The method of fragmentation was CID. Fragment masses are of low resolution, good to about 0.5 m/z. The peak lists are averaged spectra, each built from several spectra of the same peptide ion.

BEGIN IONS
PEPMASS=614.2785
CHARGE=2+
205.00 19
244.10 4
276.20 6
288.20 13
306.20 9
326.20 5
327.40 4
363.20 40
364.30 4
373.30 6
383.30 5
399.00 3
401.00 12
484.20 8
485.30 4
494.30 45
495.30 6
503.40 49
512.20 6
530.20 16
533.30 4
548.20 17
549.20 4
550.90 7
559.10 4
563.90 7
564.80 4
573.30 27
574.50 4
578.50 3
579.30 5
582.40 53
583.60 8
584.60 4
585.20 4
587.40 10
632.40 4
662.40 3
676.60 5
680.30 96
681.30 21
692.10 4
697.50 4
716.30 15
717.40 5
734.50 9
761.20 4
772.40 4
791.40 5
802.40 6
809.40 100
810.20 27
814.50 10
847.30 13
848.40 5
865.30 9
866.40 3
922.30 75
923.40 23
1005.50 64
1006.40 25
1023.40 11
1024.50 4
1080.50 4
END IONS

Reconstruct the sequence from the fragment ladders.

The precursor appears at m/z 614.2785 with charge 2+; its neutral mass is 1226.542 Da.

With water plus a proton (19.018) as the starting point, the y ladder from the C-terminus reads:
y2 276.20: +257.18 = perhaps A + W, or E + K/Q, or R + T (order unknown)
y3 363.20: +87.00 = S
y4 494.30: +131.10 = M
y5 680.30: +186.00 = W
y6 809.40: +129.10 = E
y7 922.30: +112.90 = L/I
y8 1023.40: +101.10 = T
y9 1080.50: +57.10 = G
Spacing between the final y ion and MH+: 147.05 = a gap consistent with F, or M(+15.99)

b series, read from the N-terminus, beginning at a proton (1.007):
b2 205.00: +203.99 = perhaps C + T, or F + G, or G + M(+15.99) (order unknown)
b3 306.20: +101.20 = T
b5 548.20: +242.00 = perhaps E + L/I, or K/Q + N (order unknown)
b6 734.50: +186.30 = W
b7 865.30: +130.80 = M
Last b ion to MH+ minus water: 344.24 = an unresolved gap

Together the steps give [147.05 Da]GTLEWMS[257.18 Da], with each open stretch written as its mass. Leu and Ile weigh the same, so both are written L.

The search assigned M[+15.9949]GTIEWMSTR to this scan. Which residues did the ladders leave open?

Gap 147.05 -> M[+15.9949] (147.035)
Gap 257.18 -> TR (257.149)
Calculated mass 1226.542 Da; observed 1226.542 Da.

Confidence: secure, 99%
Interpreted peaks:
b2	205.00
y2	276.20
b3-H2O	288.20
b3	306.20
y3	363.20
y3 iso1	364.30
b4-H2O	401.00
y4	494.30
y4 iso1	495.30
y8-H2O++	503.40
y8++	512.20
b5-H2O	530.20
b5	548.20
b5 iso1	549.20
y5-H2O	662.40
y5	680.30
y5 iso1	681.30
b6-H2O	716.30
b6-H2O iso1	717.40
b6	734.50
y6-H2O	791.40
y6	809.40
b7-H2O	847.30
b7-H2O iso1	848.40
b7	865.30
b7 iso1	866.40
y7	922.30
y7 iso1	923.40
y8	1023.40
y8 iso1	1024.50
y9	1080.50